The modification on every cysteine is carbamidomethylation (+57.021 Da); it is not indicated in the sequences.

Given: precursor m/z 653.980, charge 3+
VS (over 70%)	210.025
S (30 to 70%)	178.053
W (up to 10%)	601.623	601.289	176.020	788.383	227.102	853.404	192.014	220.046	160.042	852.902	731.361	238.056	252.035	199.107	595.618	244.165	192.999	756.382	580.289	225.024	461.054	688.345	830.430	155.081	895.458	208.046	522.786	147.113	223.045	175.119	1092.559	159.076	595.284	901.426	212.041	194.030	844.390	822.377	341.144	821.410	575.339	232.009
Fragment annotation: no ion series assigned
Leading candidate: no peptide assigned

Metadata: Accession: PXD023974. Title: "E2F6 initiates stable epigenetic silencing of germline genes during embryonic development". Material from Mus musculus was analysed. Experimental condition: strain: E14TG2a embryonic stem cells; material: nuclear extract; genotype: 3xHA-E2F6 expressing; treatment: anti-HA immunoprecipitation. MS/MS acquired on Q Exactive Plus.